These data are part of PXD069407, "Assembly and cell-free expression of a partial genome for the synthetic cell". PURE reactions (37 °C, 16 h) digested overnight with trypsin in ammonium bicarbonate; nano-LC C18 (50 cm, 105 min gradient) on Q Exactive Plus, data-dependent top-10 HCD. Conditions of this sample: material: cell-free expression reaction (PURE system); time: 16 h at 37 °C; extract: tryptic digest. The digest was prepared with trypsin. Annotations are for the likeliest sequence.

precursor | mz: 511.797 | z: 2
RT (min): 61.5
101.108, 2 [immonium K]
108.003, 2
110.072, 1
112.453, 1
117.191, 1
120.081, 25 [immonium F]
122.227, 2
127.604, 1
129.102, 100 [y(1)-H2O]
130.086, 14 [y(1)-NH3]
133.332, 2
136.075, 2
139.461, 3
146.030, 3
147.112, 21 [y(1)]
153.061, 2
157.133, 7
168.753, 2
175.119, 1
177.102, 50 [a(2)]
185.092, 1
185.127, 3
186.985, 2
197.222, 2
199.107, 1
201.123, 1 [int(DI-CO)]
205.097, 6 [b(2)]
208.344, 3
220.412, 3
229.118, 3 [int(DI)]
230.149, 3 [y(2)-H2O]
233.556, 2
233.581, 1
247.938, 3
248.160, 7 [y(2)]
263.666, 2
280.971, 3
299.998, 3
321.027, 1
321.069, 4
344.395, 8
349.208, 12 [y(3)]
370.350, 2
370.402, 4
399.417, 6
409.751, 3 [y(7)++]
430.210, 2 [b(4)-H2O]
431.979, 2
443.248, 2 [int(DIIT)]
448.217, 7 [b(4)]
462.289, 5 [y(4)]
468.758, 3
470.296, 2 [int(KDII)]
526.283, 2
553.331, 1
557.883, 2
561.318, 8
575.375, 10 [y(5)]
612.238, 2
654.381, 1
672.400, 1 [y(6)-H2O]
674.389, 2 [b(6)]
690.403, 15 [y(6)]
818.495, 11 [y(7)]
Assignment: GFKDIITTK
Estimated confidence: 99%
Modified residues: none | Chemical formula: C47H79N11O14 | Calculated monoisotopic mass: 1021.5808 Da | Intensity explained: 74% | Cleavages seen: 7 of 8 | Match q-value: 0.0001 | Neutral mass: 1021.579 Da